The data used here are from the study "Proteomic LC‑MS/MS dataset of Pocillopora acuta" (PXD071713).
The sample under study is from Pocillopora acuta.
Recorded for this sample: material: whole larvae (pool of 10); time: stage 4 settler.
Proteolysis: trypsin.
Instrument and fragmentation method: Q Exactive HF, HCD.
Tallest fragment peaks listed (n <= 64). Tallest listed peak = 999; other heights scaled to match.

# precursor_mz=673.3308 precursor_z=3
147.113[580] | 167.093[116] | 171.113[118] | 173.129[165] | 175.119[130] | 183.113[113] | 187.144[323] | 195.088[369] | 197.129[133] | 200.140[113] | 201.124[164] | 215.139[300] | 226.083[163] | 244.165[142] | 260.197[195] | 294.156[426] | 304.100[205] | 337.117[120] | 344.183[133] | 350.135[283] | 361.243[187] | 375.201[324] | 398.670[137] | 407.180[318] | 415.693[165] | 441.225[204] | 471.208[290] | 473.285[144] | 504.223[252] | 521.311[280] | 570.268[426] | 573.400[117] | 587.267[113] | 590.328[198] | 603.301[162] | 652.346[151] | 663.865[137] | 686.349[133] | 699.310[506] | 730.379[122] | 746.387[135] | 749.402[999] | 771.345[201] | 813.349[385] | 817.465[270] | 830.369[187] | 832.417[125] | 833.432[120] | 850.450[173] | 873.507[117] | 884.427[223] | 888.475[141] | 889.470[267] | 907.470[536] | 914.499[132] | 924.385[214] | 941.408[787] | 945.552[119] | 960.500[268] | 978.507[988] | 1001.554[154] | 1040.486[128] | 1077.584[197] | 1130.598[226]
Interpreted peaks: 147.113: y1; 521.311: y4; 652.346: y5; 749.402: y6; 375.201: y6^2+; 850.450: y7; 907.470: y8; 978.507: y9; 1077.584: y10; 195.088: b2; 294.156: b3; 441.225: b4; 570.268: b5; 699.310: b6; 813.349: b7; 407.180: b7^2+; 941.408: b8; 471.208: b8^2+; 1040.486: b9; 833.432: y7-NH3; 889.470: y8-H2O; 960.500: y9-H2O; 398.670: b7-NH3^2+; 924.385: b8-NH3; 167.093: a2; 171.113: internal VA
Potential peptides:
#1 GHVFEENQVAGTPMFQVK, probability 0.99
Matched intensity: 59%; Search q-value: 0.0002; Observed mass: 2016.971 Da; Residues whose order the peaks leave open: G1-H2, F15-V17